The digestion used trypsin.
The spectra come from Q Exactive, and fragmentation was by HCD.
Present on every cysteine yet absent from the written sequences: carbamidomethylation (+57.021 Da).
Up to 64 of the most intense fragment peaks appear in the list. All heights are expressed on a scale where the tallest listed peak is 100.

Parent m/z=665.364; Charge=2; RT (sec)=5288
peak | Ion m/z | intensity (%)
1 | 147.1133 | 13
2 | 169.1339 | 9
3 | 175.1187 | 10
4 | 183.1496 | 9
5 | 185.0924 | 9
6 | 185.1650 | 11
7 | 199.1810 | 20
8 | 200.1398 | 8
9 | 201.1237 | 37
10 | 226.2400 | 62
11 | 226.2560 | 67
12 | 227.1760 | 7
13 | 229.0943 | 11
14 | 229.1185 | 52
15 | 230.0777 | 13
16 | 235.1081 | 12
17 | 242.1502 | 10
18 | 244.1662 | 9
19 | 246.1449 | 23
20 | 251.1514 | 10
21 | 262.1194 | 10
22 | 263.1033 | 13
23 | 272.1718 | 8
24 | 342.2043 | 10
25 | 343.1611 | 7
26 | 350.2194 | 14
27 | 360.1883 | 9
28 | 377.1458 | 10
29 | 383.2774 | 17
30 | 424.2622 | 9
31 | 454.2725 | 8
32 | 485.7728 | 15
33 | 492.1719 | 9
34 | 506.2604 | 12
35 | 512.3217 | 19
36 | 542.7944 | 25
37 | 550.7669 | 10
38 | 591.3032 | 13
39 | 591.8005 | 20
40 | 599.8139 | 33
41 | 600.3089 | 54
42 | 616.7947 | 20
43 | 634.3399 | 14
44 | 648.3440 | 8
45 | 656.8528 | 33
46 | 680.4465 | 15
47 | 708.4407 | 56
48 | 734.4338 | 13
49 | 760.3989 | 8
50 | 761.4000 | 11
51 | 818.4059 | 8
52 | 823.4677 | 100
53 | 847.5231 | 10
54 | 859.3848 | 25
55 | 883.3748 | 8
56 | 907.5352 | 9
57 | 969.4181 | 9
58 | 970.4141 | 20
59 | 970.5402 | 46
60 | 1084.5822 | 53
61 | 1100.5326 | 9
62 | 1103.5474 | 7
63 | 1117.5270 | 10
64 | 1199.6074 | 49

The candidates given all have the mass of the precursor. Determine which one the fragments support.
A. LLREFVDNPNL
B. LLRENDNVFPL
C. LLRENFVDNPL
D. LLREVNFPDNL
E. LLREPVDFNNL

E (LLREPVDFNNL). b and y ions matched: 9 for A, 6 for B, 6 for C, 9 for D and 14 for E.

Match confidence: 0.99
Peak labels: 246.1449 [y2] | 360.1883 [y3] | 818.4059 [y7] | 1103.5474 [y9] | 227.1760 [b2] | 383.2774 [b3] | 512.3217 [b4] | 708.4407 [b6] | 823.4677 [b7] | 970.5402 [b8] | 485.7728 [b8++] | 1084.5822 [b9] | 542.7944 [b9++] | 599.8139 [b10++] | 229.1185 [y2-NH3] | 343.1611 [y3-NH3] | 1199.6074 [y10-NH3] | 600.3089 [y10-NH3++] | 591.3032 [b10-NH3++] | 199.1810 [a2] | 680.4465 [a6] | 656.8528 [p-NH3++] | 229.0943 [NN internal] | 235.1081 [DF-CO internal] | 262.1194 [FN internal] | 263.1033 [DF internal] | 377.1458 [DFN internal]